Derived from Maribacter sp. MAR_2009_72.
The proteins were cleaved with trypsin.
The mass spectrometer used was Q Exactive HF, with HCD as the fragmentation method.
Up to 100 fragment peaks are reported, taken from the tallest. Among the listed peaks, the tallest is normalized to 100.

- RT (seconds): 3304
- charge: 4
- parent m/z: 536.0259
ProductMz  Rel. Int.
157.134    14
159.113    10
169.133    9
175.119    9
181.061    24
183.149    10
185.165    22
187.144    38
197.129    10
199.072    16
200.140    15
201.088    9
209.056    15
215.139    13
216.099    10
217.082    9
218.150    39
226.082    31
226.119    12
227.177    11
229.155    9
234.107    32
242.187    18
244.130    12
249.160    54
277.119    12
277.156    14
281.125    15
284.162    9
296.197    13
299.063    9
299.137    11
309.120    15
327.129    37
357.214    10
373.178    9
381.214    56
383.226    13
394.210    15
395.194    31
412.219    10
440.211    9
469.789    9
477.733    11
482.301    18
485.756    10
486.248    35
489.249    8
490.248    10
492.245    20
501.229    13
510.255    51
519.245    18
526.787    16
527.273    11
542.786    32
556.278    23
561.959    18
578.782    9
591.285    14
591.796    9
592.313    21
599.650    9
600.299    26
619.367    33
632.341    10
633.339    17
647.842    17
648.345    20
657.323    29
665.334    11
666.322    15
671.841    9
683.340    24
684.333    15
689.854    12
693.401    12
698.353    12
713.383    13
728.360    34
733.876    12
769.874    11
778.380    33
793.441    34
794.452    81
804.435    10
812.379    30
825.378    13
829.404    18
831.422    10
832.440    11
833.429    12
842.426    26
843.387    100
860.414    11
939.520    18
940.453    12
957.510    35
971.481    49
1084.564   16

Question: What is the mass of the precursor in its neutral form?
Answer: The expression (m/z − 1.00728) × 4 evaluates to 2140.074 Da.

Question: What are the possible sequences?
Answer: ENTLKDEQVLKDAFEYAK 99%

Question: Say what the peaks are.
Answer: int TL-CO at 187.144, int TL-H2O at 197.129, y2-H2O at 200.140, int TL at 215.139, a2 at 216.099, y2 at 218.150, b2-H2O at 226.082, int LK at 242.187, int KD at 244.130, int FE at 277.119, b3-H2O at 327.129, int LKD at 357.214, y3 at 381.214, b4-H2O at 440.211, y8-NH3 2+ at 477.733, y8 2+ at 486.248, y4-H2O at 492.245, int KDEQ at 501.229, y4 at 510.255, y9 2+ at 542.786, y14 3+ at 561.959, y10 2+ at 592.313, y15 3+ at 599.650, y16 3+ at 633.339, y11-NH3 2+ at 647.842, y11-NH3 2+ iso1 at 648.345, y5 at 657.323, b6-H2O at 683.340, b12-H2O 2+ at 698.353, y6 at 728.360, b13-H2O 2+ at 733.876, y13-NH3 2+ at 769.874, y13 2+ at 778.380, b7-H2O at 812.379, y7-H2O at 825.378, y14-H2O 2+ at 833.429, y14 2+ at 842.426, y7 at 843.387, y8 at 971.481, y9 at 1084.564